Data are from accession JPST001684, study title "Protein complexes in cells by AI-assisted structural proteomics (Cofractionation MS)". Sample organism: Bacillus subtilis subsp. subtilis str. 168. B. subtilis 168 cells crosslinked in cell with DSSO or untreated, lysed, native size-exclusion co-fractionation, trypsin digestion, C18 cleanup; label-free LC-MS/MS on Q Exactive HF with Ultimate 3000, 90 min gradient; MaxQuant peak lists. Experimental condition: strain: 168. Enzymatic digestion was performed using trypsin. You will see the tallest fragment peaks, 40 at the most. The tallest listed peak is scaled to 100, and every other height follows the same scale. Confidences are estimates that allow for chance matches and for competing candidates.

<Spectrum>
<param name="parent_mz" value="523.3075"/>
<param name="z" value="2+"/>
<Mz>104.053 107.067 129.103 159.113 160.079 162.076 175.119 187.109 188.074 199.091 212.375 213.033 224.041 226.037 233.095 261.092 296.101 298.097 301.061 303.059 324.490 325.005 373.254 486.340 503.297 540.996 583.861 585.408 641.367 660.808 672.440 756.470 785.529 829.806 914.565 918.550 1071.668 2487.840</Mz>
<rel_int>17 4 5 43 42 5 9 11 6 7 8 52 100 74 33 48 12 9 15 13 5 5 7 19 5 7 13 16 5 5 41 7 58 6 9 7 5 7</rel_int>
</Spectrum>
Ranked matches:
* MELSVIVVR - confident
PTMs: none | Molecular formula: C46H84N12O13S | Monoisotopic mass: 1044.6002 Da | Mass error: +0.3 ppm | Matched intensity: 35% | From protein: N5-carboxyaminoimidazole ribonucleotide synthase (purK, P12045) | Organism: Bacillus subtilis | Order not shown by the fragments: none
Fragment annotation:
Imm-M	104.053
y1	175.119
a2	233.095
b2	261.092
y3	373.254
y4	486.340
y5	585.408
y6	672.440
y7	785.529
y8	914.565